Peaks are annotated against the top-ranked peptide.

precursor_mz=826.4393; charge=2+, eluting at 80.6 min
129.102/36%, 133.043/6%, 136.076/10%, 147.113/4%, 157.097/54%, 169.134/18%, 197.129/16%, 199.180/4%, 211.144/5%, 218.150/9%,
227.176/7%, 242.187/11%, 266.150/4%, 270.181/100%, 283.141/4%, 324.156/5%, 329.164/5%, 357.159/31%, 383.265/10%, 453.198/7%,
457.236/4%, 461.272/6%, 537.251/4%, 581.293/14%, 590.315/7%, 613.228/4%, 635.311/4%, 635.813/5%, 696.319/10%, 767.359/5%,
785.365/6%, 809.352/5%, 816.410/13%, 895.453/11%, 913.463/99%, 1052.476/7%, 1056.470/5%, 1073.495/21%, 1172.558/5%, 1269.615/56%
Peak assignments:
- a1, 129.102
- Imm-C(cam), 133.043
- y1, 147.113
- b1, 157.097
- int. PV-CO, 169.134
- int. PV, 197.129
- int. LL-CO, 199.180
- int. LP, 211.144
- y2, 218.150
- int. LL, 227.176
- a2, 242.187
- b2, 270.181
- int. PPE, 324.156
- int. PVC[Carbamidomethyl], 357.159
- b3, 383.265
- int. PPEE, 453.198
- y8(2+), 457.236
- y4, 461.272
- y9(2+), 537.251
- int. PPEEK, 581.293
- y5, 590.315
- y11(2+), 635.311
- y11(2+) isotope, 635.813
- int. PPEEKD, 696.319
- y7, 816.410
- y8-H2O, 895.453
- y8, 913.463
- y9-NH3, 1056.470
- y9, 1073.495
- y10, 1172.558
- y11, 1269.615
Best hit: [Carbamyl]-LLLPVC[Carbamidomethyl]PPEEKDAK (0.99)
Formula: C73H122N18O23S
Explained intensity: 92%
From protein: Glutathione S-transferase A1 (GSTA1, P08263)
Protein positions: 107-120

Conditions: Material from Homo sapiens was analysed. The sample: clinical group: histologically normal; time: fetal; material: liver; extract: basic reversed-phase peptide fractionation; method: basic reversed-phase fractionation, LTQ Orbitrap Elite; fraction: 17. The technique used to fragment the peptides was HCD.